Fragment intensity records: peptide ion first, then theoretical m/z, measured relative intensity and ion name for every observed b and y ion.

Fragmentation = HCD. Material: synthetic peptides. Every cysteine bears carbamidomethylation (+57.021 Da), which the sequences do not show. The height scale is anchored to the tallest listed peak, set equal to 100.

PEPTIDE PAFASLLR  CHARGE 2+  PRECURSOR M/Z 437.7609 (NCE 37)
169.097 = 67 b2
175.119 = 42 y1
288.203 = 6 y2
316.166 = 9 b3
387.203 = 1 b4
401.287 = 5 y3
488.319 = 27 y4
559.356 = 50 y5
706.425 = 97 y6
777.462 = 100 y7

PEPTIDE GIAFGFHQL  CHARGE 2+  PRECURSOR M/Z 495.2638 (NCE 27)
132.102 = 2 y1
171.113 = 58 b2
242.150 = 40 b3
260.160 = 4 y2
365.687 = 1 b7++
374.692 = 12 y6++
389.218 = 1 b4
397.219 = 19 y3
410.211 = 7 y7++
429.716 = 1 b8++
446.240 = 1 b5
544.288 = 8 y4
601.309 = 69 y5
730.367 = 2 b7
748.378 = 62 y6
819.415 = 100 y7
858.426 = 1 b8

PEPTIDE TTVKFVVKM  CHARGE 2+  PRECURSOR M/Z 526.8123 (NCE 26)
150.058 = 30 y1
203.103 = 21 b2
278.153 = 41 y2
377.222 = 8 y3
425.765 = 12 y7++
430.266 = 5 b4
452.287 = 16 b8++
476.288 = 15 y8++
476.290 = 15 y4
577.334 = 8 b5
623.359 = 15 y5
676.403 = 32 b6
751.453 = 21 y6
775.471 = 100 b7
850.522 = 29 y7
903.566 = 5 b8

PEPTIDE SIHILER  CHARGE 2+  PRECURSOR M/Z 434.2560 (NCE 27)
175.119 = 6 y1
201.123 = 3 b2
304.162 = 2 y2
334.198 = 100 y5++
338.182 = 14 b3
390.740 = 3 y6++
417.246 = 19 y3
451.266 = 3 b4
530.330 = 31 y4
564.350 = 1 b5
667.389 = 28 y5
693.393 = 1 b6
780.473 = 1 y6

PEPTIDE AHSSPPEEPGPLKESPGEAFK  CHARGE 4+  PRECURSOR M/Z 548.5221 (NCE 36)
147.113 = 40 y1
183.113 = 1 y3++
209.103 = 47 b2
240.614 = 28 b5++
289.140 = 21 b6++
294.181 = 41 y2
296.135 = 16 b3
324.671 = 27 y6++
353.661 = 6 b7++
365.218 = 57 y3
368.187 = 3 y7++
383.167 = 71 b4
401.552 = 5 y11+++
418.183 = 3 b8++
452.910 = 27 y13+++
480.220 = 84 b5
494.261 = 5 y4
496.756 = 26 y9++
551.282 = 23 y5
553.298 = 6 y10++
577.273 = 4 b6
601.824 = 42 y11++
630.335 = 66 y12++
648.335 = 70 y6
678.862 = 100 y13++
706.315 = 50 b7
735.367 = 50 y7
743.383 = 3 y14++
807.904 = 3 y15++
835.358 = 15 b8
864.410 = 45 y8
948.473 = 1 y18++
992.505 = 38 y9
1105.589 = 10 y10
1202.642 = 3 y11
1259.663 = 5 y12

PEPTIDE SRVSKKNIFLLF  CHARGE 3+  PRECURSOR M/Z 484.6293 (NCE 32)
166.086 = 100 y1
244.140 = 3 b2
279.170 = 10 y2
343.209 = 2 b3
400.741 = 3 b7++
430.241 = 2 b4
457.283 = 20 b8++
530.817 = 35 b9++
558.336 = 5 b5
587.359 = 92 b10++
643.901 = 26 b11++
686.431 = 3 b6
800.474 = 3 b7
913.558 = 12 b8
1060.626 = 5 b9
1173.710 = 1 b10

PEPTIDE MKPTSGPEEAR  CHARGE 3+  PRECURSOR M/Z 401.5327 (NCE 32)
175.119 = 46 y1
246.156 = 38 y2
260.143 = 9 b2
301.151 = 78 y5++
301.652 = 15 b6++
329.661 = 3 y6++
375.199 = 70 y3
472.228 = 10 y9++
504.241 = 100 y4
536.275 = 18 y10++
545.275 = 3 b5
601.294 = 43 y5
602.297 = 22 b6
658.315 = 23 y6
745.348 = 36 y7
828.392 = 9 b8
846.395 = 33 y8
943.448 = 13 y9

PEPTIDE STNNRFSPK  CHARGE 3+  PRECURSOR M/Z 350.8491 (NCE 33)
147.113 = 76 y1
189.087 = 15 b2
244.166 = 100 y2
331.198 = 11 y3
374.709 = 13 y6++
431.730 = 40 y7++
482.254 = 29 y8++
720.342 = 40 b6
748.410 = 19 y6

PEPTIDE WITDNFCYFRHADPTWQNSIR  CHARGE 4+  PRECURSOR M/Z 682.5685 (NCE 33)
175.119 = 30 y1
288.203 = 8 y2
300.171 = 34 b2
375.235 = 21 y3
401.218 = 3 b3
402.212 = 11 y6++
489.278 = 79 y4
501.262 = 31 y8++
516.245 = 3 b4
617.337 = 92 y5
662.823 = 2 y11++
738.010 = 5 y17+++
740.874 = 8 y12++
770.843 = 15 b11++
776.352 = 6 y18+++
777.357 = 3 b6
803.416 = 77 y6
806.362 = 6 b12++
810.034 = 25 y19+++
814.408 = 13 y13++
863.875 = 10 b13++
895.940 = 20 y14++
904.464 = 23 y7
962.925 = 4 b15++
975.955 = 24 y15++
1001.516 = 100 y8
1049.489 = 13 y16++
1106.511 = 6 y17++
1116.543 = 10 y9
1164.024 = 7 y18++
1214.548 = 5 y19++
1324.639 = 3 y11

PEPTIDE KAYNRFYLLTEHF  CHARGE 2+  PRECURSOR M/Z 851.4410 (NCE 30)
166.086 = 2 y1
200.139 = 2 b2
303.145 = 100 y2
363.203 = 1 b3
432.188 = 15 y3
472.243 = 2 b7++
477.246 = 1 b4
528.785 = 7 b8++
533.235 = 21 y4
585.327 = 6 b9++
633.347 = 6 b5
635.851 = 8 b10++
646.320 = 11 y5
700.372 = 18 b11++
751.875 = 5 y11++
759.404 = 5 y6
768.902 = 60 b12++
780.415 = 4 b6
787.394 = 5 y12++
922.467 = 2 y7
943.478 = 10 b7
1056.562 = 15 b8
1069.535 = 2 y8
1169.647 = 22 b9
1225.636 = 2 y9
1270.694 = 10 b10
1339.679 = 1 y10
1399.737 = 32 b11

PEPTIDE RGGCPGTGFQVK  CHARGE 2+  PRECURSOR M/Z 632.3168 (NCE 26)
147.113 = 72 y1
246.181 = 36 y2
372.166 = 12 b8++
374.240 = 9 y3
431.182 = 15 b4
445.701 = 28 b9++
509.730 = 34 b10++
559.264 = 33 b11++
585.256 = 12 b6
686.304 = 13 b7
743.325 = 39 b8
833.452 = 13 y8
890.394 = 44 b9
1018.452 = 100 b10
1117.521 = 70 b11

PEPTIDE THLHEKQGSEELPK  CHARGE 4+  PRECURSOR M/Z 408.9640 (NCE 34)
147.113 = 26 y1
239.114 = 36 b2
244.166 = 100 y2
245.132 = 3 b4++
340.174 = 3 b9+++
352.198 = 12 b3
357.250 = 15 y3
373.701 = 4 b6++
380.198 = 4 y7++
426.202 = 4 b11+++
437.730 = 4 b7++
466.241 = 8 b8++
486.292 = 10 y4
489.257 = 7 b4
509.757 = 6 b9++
574.278 = 14 b10++
615.335 = 5 y5
618.299 = 7 b5
638.799 = 8 b11++

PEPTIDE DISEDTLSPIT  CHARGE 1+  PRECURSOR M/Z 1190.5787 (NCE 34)
120.066 = 2 y1
229.118 = 50 b2
233.150 = 23 y2
316.150 = 48 b3
330.202 = 100 y3
417.234 = 43 y4
445.193 = 56 b4
560.220 = 23 b5
661.268 = 81 b6
774.352 = 12 b7
861.384 = 12 b8
958.436 = 3 b9
1071.520 = 2 b10

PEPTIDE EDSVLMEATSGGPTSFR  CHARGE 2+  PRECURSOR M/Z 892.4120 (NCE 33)
175.119 = 11 y1
245.077 = 12 b2
322.187 = 10 y2
332.109 = 30 b3
409.219 = 10 y3
431.177 = 19 b4
510.267 = 1 y4
544.261 = 11 b5
607.320 = 17 y5
664.341 = 23 y6
675.302 = 5 b6
721.363 = 48 y7
804.344 = 1 b7
808.395 = 56 y8
909.442 = 80 y9
980.480 = 89 y10
1109.522 = 100 y11
1240.563 = 98 y12
1353.647 = 51 y13
1452.715 = 3 y14